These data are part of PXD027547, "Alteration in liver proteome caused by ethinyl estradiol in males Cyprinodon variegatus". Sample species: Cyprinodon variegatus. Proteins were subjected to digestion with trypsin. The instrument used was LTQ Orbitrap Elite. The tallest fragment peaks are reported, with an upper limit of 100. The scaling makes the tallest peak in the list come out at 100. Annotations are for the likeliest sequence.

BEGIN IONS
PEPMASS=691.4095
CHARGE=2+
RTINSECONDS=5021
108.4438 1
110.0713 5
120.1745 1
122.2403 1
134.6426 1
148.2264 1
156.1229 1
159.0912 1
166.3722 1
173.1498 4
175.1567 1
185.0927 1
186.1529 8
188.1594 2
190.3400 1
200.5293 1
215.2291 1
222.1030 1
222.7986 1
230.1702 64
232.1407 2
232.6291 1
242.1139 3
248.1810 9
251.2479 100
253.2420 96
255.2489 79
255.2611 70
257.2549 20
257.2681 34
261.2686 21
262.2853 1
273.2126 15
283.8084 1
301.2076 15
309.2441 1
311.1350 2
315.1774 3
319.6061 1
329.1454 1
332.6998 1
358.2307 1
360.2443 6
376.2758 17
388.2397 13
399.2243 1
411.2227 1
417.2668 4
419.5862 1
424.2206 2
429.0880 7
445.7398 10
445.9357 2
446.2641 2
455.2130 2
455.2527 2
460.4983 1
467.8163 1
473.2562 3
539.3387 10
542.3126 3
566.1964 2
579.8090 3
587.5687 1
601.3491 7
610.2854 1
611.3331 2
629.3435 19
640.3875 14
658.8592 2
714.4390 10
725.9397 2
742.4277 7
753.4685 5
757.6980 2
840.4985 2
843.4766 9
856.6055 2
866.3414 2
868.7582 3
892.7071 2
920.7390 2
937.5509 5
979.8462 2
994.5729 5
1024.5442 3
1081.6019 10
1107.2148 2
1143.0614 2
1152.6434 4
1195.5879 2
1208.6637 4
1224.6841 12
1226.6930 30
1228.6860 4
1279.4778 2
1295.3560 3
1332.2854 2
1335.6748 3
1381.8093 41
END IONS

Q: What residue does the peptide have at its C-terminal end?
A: K = lysine.

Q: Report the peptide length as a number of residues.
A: It has 9 residues.

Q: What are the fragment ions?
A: 376.2758 = y(1) +K[TMT6plex], 539.3387 = y(2) +Y, 640.3875 = y(3) +T, 753.4685 = y(4) +L, 840.4985 = y(5) +S, 937.5509 = y(6) +P, 994.5729 = y(7) +G, 1081.6019 = y(8) +S, 301.2076 = b(1) +[TMT6plex]-A, 388.2397 = b(2) +S, 542.3126 = b(4) +GP, 629.3435 = b(5) +S, 742.4277 = b(6) +L, 843.4766 = b(7) +T, 611.3331 = b(5)-H2O, 273.2126 = a(1), 360.2443 = a(2), 417.2668 = a(3), 601.3491 = a(5), 1381.8093 = parent, 230.1702 = whole tag

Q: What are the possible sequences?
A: {"[TMT6plex]-ASGPSLTYK[TMT6plex]": "99%"}

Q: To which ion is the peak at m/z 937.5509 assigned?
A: At m/z 937.5509 the ion is y(6), which denotes the last 6 residues (PSLTYK), charge 1+.

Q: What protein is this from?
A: DELTA-stichotoxin-Hmg2b-like (A0A3Q2CMT3), residues 138 to 146.

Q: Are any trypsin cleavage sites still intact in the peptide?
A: There are none.